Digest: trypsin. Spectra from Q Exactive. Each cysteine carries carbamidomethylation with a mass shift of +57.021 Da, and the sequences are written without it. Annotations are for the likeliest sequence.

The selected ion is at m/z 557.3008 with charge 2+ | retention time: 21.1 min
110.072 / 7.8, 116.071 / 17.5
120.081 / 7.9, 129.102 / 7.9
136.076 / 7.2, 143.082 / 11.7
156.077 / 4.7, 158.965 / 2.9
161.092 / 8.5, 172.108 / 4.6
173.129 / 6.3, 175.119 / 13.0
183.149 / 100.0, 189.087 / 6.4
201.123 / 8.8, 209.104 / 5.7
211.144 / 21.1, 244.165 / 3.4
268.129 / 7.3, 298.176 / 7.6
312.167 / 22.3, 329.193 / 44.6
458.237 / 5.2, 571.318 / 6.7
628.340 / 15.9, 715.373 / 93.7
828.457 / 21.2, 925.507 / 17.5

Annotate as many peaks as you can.
m/z 175.119: y1 +R
m/z 329.193: y3 +PG
m/z 458.237: y4 +E
m/z 571.318: y5 +L
m/z 628.340: y6 +G
m/z 715.373: y7 +S
m/z 828.457: y8 +I
m/z 925.507: y9 +P
m/z 189.087: b2 +ST
m/z 312.167: y3-NH3
m/z 268.129: b3-H2O
m/z 161.092: a2
m/z 173.129: int(IS-CO)
m/z 183.149: int(PI-CO)
m/z 201.123: int(IS)
m/z 211.144: int(PI)
m/z 298.176: int(PIS)

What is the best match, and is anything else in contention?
{"STPISGLEPGR": 0.99}

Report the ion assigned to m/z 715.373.
The peak at m/z 715.373 belongs to y7, i.e. the last 7 residues (SGLEPGR), charge 1+.

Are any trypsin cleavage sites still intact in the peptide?
No, none.

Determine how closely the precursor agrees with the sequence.
Theory gives m/z 557.2986; the error is then +4.0 ppm.